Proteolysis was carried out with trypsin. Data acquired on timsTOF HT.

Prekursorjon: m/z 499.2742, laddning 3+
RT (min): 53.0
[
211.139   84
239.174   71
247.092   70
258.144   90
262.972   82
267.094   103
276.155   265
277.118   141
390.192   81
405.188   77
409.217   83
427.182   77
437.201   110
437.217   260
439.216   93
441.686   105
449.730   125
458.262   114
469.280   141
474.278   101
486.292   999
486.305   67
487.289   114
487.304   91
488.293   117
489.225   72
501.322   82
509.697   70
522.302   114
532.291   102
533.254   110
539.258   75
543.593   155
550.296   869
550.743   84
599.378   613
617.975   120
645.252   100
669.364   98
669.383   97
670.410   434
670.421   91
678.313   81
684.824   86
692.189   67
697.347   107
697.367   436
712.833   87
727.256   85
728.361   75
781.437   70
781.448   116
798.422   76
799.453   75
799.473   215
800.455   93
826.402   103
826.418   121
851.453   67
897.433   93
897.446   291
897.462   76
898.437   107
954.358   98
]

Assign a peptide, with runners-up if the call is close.
EHGLLFEALPLEK (almost certain, 99%)

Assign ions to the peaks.
486.29 [y4], 550.30 [b5], 599.38 [y5], 697.37 [b6], 670.41 [y6], 897.45 [b8], 276.16 [y2], 437.22 [b4], 277.12 [internal-FE], 781.45 [y7-H2O], 522.30 [a5], 826.40 [b7], 532.29 [b5-H2O], 258.14 [y2-H2O], 409.22 [a4], 799.45 [y7]

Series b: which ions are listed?
b4, b5, b6, b7 and b8.